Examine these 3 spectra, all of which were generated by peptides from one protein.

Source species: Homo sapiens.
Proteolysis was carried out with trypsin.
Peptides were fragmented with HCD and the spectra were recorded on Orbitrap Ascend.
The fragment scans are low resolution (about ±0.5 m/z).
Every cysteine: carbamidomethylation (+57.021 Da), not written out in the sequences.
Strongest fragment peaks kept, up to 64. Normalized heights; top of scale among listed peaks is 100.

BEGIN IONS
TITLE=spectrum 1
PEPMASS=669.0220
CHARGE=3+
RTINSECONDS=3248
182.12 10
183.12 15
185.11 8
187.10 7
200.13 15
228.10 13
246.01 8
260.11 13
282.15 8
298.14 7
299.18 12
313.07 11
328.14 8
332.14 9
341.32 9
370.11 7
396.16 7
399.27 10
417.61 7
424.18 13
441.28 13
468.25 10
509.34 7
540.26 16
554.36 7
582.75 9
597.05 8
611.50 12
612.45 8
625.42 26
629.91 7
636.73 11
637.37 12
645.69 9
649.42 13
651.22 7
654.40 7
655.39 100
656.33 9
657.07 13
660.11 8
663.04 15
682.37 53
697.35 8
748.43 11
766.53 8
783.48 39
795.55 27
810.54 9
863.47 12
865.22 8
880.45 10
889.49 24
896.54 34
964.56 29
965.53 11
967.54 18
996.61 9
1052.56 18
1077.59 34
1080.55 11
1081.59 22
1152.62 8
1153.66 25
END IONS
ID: QVSASELHTSGILGPETLR[Label:13C(6)15N(4)] (prob. 99%)
Fragment annotation: 185.11 = y1 | 200.13 = a2 or y3^2 | 228.10 = b2 | 399.27 = y3 | 468.25 = b9-H2O^2 | 540.26 = b11-H2O^2 | 597.05 = b12-H2O^2 | 625.42 = y5 | 682.37 = y6 | 697.35 = b7-H2O | 795.55 = y7 | 810.54 = y15^2 | 880.45 = y17-H2O^2 | 889.49 = y17^2 | 1052.56 = y10 | 1080.55 = b11-NH3 | 1153.66 = y11

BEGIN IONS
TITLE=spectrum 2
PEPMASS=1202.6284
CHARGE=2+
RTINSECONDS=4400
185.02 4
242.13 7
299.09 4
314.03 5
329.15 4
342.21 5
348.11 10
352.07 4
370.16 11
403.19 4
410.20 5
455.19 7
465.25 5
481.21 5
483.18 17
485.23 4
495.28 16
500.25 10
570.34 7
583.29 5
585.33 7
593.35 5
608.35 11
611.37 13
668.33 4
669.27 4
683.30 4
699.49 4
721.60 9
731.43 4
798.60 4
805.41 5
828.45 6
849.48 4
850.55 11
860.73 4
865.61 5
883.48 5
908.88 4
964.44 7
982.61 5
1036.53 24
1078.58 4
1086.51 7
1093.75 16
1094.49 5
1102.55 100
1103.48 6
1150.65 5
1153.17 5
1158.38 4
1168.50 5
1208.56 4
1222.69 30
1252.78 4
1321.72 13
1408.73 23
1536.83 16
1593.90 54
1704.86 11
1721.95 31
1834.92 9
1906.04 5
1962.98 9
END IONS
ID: VTPGSGALQGQSVSVWELLFYR[Label:13C(6)15N(4)] (prob. 99%)
Fragment annotation: 185.02 = y1 | 348.11 = y2 | 481.21 = b6-H2O | 495.28 = y3 | 570.34 = b7 | 608.35 = y4 | 683.30 = b8 | 721.60 = y5 | 850.55 = y6 or b10-H2O | 1036.53 = y7 | 1093.75 = y20-H2O^2 | 1102.55 = y20^2 | 1153.17 = y21^2 | 1222.69 = y9 | 1252.78 = b14-NH3 | 1321.72 = y10 | 1408.73 = y11 | 1536.83 = y12 | 1593.90 = y13 | 1704.86 = y14-NH3 | 1721.95 = y14 | 1834.92 = y15 | 1906.04 = y16 | 1962.98 = y17

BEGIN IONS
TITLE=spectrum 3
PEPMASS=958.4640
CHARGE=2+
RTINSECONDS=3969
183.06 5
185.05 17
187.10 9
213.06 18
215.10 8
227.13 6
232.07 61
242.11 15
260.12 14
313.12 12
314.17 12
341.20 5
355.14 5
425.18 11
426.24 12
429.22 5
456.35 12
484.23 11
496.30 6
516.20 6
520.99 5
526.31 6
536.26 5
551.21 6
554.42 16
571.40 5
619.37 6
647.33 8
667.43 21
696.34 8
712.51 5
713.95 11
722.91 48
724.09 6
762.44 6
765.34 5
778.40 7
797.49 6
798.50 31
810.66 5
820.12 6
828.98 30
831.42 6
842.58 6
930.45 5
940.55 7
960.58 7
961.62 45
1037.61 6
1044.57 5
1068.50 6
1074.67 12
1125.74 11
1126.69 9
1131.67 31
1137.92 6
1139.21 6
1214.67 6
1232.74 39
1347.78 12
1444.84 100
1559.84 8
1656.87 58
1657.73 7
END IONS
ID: CVPDPDTGLYMLQLAGR[Label:13C(6)15N(4)] (prob. 99%)
Fragment annotation: 185.05 = y1 | 232.07 = a2 | 242.11 = b2-H2O or y2 | 260.12 = b2 | 313.12 = y3 | 426.24 = y4 | 551.21 = b5-H2O | 554.42 = y5 | 667.43 = y6 | 713.95 = y13-H2O^2 | 722.91 = y13^2 | 798.50 = y7 | 820.12 = y15-H2O^2 | 828.98 = y15^2 | 961.62 = y8 | 1074.67 = y9 | 1131.67 = y10 | 1214.67 = y11-H2O | 1232.74 = y11 | 1347.78 = y12 | 1444.84 = y13 | 1559.84 = y14 | 1656.87 = y15

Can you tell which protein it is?
Epiplakin (EPPK1, P58107).